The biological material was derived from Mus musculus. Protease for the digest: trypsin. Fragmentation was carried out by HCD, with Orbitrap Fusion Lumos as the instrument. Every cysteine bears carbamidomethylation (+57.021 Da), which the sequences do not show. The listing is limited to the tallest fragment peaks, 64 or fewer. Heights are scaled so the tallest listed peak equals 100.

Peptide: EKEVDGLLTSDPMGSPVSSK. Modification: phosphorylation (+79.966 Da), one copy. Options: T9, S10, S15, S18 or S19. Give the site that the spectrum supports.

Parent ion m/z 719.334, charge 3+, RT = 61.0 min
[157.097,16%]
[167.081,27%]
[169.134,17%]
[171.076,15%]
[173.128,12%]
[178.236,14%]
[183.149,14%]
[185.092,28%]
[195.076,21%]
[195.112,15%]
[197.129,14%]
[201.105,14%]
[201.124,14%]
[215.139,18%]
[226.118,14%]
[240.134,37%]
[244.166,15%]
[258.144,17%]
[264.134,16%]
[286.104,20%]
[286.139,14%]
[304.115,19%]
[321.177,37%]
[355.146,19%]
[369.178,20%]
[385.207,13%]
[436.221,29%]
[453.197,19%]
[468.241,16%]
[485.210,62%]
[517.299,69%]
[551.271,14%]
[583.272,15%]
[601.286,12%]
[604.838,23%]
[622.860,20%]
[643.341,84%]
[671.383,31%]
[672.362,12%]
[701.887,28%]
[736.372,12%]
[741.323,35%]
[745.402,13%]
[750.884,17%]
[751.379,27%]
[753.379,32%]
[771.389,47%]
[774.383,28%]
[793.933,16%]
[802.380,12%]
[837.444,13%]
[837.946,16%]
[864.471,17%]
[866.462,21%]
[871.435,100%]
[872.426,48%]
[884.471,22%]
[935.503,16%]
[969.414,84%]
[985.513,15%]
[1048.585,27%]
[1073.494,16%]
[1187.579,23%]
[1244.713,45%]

Localization to S15 is in line with y3 at 321.177 and y5 at 517.299; localization to S18 is not. A fit to y3 at 321.177 and y5 at 517.299 is obtained with S15 and not with S19. S15 fits y9^2 at 485.210, y9 at 969.414 and b11 at 1187.579; the alternative, S10, fails to. S15 is the modified position, so the peptide reads EKEVDGLLTSDPMGS(ph)PVSSK.

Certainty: 99%
Explained peaks: 321.177 -> y3 | 517.299 -> y5 | 741.323 -> y7 | 969.414 -> y9 | 485.210 -> y9^2 | 258.144 -> b2 | 601.286 -> b5 | 771.389 -> b7 | 884.471 -> b8 | 985.513 -> b9 | 1187.579 -> b11 | 643.341 -> y7-H3PO4 | 774.383 -> y8-H3PO4 | 871.435 -> y9-H3PO4 | 436.221 -> y9-H3PO4^2 | 1073.494 -> y11-H3PO4 | 240.134 -> b2-H2O | 369.178 -> b3-H2O | 185.092 -> b3-H2O^2 | 468.241 -> b4-H2O | 583.272 -> b5-H2O | 753.379 -> b7-H2O | 866.462 -> b8-H2O | 169.134 -> PV-CO internal | 197.129 -> PV internal | 215.139 -> LT internal | 286.104 -> TSD-H2O internal | 286.139 -> DGL internal | 304.115 -> TSD internal | 385.207 -> VDGL internal